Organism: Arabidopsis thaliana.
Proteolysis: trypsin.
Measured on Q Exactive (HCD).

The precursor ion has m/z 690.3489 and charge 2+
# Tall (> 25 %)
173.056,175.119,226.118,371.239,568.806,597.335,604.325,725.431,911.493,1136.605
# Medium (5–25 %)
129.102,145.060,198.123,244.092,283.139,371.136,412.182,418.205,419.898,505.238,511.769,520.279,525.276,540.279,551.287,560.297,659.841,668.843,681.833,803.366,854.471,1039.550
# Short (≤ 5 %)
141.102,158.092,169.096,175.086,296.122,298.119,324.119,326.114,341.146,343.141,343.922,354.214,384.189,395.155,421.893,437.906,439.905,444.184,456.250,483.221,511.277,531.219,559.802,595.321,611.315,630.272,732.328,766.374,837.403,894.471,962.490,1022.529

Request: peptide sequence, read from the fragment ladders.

For the precursor at m/z 690.3489 in charge state 2+, the neutral mass is 1378.683 Da.

For the y series, read from the C-terminus and start from water plus a proton (19.018):
y1 175.119: +156.101 = R
y3 371.239: +196.120 = perhaps P + V (order unknown)
y5 597.335: +226.096 = perhaps E + P (order unknown)
y6 725.431: +128.096 = K
y7 854.471: +129.040 = E
y8 911.493: +57.022 = G
y9 1039.550: +128.057 = Q
y10 1136.605: +97.055 = P
Remainder from the last y ion to MH+: 243.09 = perhaps D + Q, or E + N, or G + W (order unknown)

Stepping through the b ions from the N-terminus, beginning from a proton (1.007):
b? 173.056: +172.049 = perhaps D + G (order unknown)
b? 244.092: +71.036 = A
b? 341.146: +97.054 = P

From these steps alone: <gap 172.049>APQGEK<gap 226.096><gap 196.120>R.

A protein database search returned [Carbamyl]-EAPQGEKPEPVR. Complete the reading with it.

172.049 Da is [Carbamyl]-E, whose residues add up to 172.048.
226.096 Da is PE, whose residues add up to 226.095.
196.120 Da is PV, whose residues add up to 196.121.
Calculated mass 1378.684 Da; observed 1378.683 Da.

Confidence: strong, 90%
Peaks accounted for: [(175.12, "y_1"), (371.24, "y_3"), (597.34, "y_5"), (725.43, "y_6"), (854.47, "y_7"), (911.49, "y_8"), (456.25, "y_8(2+)"), (1039.55, "y_9"), (520.28, "y_9(2+)"), (1136.61, "y_10"), (568.81, "y_10(2+)"), (604.33, "y_11(2+)"), (173.06, "b_1"), (244.09, "b_2"), (341.15, "b_3"), (158.09, "y_1-17"), (354.21, "y_3-17"), (894.47, "y_8-17"), (1022.53, "y_9-17"), (511.28, "y_9-18(2+)"), (511.77, "y_9-17(2+)"), (559.80, "y_10-18(2+)"), (560.30, "y_10-17(2+)"), (595.32, "y_11-18(2+)"), (145.06, "a_1"), (681.83, "prec-17(2+)"), (141.10, "int(AP-28)"), (169.10, "int(AP)"), (198.12, "int(PQ-28)"), (226.12, "int(PQ)"), (283.14, "int(PQG)"), (412.18, "int(PQGE)"), (540.28, "int(PQGEK)")]